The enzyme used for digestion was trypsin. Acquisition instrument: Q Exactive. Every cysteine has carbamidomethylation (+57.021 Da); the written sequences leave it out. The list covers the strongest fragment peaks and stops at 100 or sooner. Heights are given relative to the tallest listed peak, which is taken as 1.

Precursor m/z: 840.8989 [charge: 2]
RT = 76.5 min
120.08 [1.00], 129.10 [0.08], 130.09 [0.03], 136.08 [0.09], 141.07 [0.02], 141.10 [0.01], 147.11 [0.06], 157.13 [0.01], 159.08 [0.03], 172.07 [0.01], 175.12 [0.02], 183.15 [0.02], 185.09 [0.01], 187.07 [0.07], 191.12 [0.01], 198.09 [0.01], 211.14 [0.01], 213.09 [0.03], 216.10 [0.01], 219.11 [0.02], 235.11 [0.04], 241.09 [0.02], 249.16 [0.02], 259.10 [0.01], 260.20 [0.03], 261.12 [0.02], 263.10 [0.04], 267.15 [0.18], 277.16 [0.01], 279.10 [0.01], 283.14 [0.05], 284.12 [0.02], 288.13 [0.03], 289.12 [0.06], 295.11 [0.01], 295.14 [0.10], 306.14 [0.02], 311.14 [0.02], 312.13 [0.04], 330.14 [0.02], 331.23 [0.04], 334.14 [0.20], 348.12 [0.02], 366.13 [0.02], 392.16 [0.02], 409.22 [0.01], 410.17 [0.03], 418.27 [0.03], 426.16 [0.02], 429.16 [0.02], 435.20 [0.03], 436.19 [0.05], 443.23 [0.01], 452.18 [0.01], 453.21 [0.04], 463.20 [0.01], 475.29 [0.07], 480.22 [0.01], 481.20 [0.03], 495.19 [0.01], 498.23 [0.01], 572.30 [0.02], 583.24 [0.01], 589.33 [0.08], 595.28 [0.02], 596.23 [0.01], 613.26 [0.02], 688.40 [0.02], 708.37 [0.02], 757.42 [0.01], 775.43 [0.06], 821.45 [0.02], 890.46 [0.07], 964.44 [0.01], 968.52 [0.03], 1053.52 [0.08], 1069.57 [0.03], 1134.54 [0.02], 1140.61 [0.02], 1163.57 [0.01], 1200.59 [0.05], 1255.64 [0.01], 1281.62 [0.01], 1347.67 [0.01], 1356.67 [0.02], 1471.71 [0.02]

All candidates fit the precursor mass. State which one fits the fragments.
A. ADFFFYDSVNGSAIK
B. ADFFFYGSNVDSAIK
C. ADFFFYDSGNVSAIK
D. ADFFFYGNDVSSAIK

Choice A, ADFFFYDSVNGSAIK. b and y ions with a match: 15 for A, 11 for B, 13 for C and 11 for D.

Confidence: 99%
Peak identities:
* 120.08 = Imm-F
* 129.10 = y_1-H2O
* 130.09 = y_1-NH3
* 136.08 = Imm-Y
* 147.11 = y_1
* 159.08 = a_2
* 172.07 = internal NG
* 187.07 = b_2
* 198.09 = internal GSA-H2O
* 216.10 = internal GSA
* 235.11 = internal DF-CO
* 241.09 = internal NGS-H2O
* 259.10 = internal NGS
* 260.20 = y_2
* 263.10 = internal DF
* 267.15 = internal FF-CO
* 279.10 = internal YD
* 283.14 = internal FY-CO
* 295.14 = internal FF
* 306.14 = a_3
* 311.14 = internal FY
* 330.14 = internal NGSA
* 331.23 = y_3
* 334.14 = b_3
* 348.12 = internal YDS-H2O
* 366.13 = internal YDS
* 410.17 = internal DFF
* 418.27 = y_4
* 453.21 = a_4
* 463.20 = b_4-H2O
* 475.29 = y_5
* 481.20 = b_4
* 572.30 = y_6-NH3
* 589.33 = y_6
* 688.40 = y_7
* 757.42 = y_8-H2O
* 775.43 = y_8
* 890.46 = y_9
* 1053.52 = y_10
* 1200.59 = y_11
* 1347.67 = y_12